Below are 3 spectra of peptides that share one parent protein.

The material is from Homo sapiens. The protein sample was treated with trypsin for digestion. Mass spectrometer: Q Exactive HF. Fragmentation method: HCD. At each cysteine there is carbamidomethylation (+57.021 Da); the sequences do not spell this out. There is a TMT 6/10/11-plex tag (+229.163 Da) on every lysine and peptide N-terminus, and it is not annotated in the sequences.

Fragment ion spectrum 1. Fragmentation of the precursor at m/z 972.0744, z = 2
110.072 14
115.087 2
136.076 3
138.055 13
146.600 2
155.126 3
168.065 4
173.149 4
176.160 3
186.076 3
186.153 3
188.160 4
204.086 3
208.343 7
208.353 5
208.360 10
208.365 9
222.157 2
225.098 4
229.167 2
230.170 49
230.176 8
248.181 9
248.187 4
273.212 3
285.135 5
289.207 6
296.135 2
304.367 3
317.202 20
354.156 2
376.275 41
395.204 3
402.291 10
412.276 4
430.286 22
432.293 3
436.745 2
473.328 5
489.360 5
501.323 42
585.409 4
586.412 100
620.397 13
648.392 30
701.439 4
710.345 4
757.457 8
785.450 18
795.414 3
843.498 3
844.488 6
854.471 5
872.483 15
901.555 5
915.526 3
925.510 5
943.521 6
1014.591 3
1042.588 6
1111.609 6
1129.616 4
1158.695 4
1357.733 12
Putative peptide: SIAFHSAVSLDPIK (prob. 99%)
Ion assignments:
586.412 y3
230.170 cleaved tag
501.323 b3
376.275 y1
648.392 b4
430.286 b2
317.202 b1
785.450 b5
872.483 b6
110.072 imm(H)
620.397 a4
1357.733 b11
402.291 a2
757.457 a5
1111.609 b9-H2O
943.521 b7
1042.588 b8
289.207 a1
844.488 a6
925.510 b7-H2O
489.360 y2
473.328 a3
854.471 b6-H2O
901.555 y6
285.135 internal FH
701.439 y4
412.276 b2-H2O
225.098 internal HS
1129.616 b9
1158.695 y9
915.526 a7
1014.591 a8
395.204 internal HSAV
296.135 internal HSA

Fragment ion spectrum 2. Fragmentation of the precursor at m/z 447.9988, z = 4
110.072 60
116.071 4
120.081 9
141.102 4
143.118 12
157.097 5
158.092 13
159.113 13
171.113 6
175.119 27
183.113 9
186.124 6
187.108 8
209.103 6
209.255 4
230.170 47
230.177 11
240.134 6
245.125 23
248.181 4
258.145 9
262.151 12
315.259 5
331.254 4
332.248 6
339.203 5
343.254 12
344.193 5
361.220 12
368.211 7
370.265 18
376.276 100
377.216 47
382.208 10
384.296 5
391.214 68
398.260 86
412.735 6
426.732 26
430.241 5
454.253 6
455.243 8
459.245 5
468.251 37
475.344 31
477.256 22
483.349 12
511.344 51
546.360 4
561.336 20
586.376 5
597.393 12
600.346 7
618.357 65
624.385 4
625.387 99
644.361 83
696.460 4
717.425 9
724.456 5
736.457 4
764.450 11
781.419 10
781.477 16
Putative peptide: LWDHATMTEVK (prob. 99%)
Ion assignments:
376.276 y1
644.361 b3
391.214 b4(2+)
110.072 imm(H)
230.170 cleaved tag
468.251 b6-H2O(2+)
475.344 y2
426.732 b5(2+)
477.256 b6(2+)
343.254 b1
382.208 b4-H2O(2+)
781.419 b4
315.259 a1
586.376 y3-H2O

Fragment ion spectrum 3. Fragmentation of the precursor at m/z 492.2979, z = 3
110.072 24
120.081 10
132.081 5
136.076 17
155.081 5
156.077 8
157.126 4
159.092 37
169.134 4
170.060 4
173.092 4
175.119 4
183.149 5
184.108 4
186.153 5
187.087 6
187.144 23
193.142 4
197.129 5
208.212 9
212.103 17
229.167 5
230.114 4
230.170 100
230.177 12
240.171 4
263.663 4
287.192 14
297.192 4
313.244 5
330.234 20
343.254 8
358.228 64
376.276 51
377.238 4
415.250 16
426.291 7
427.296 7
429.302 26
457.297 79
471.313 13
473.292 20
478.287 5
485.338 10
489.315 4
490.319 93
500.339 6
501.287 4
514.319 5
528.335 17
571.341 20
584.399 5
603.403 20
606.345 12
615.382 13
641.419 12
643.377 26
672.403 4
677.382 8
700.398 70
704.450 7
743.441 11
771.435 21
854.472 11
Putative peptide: GAVWGATLNK (prob. 99%)
Ion assignments:
230.170 cleaved tag
490.319 y2
457.297 b3
700.398 b5
358.228 b2
376.276 y1
159.092 imm(W)
643.377 b4
429.302 a3
771.435 b6
603.403 y3
473.292 y2-NH3
330.234 a2
212.103 internal GAT-H2O
287.192 b1
615.382 a4
743.441 a6
854.472 b7-H2O
704.450 y4
155.081 internal AT-H2O
672.403 a5
501.287 y7-NH3(2+)
230.114 internal GAT
173.092 internal AT

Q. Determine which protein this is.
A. Serine-threonine kinase receptor-associated protein (STRAP, Q9Y3F4).

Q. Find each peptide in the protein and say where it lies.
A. GAVWGATLNK (60-69), LWDHATMTEVK (168-178), SIAFHSAVSLDPIK (205-218).

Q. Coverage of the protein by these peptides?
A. 10% of the sequence (35 out of 350 residues).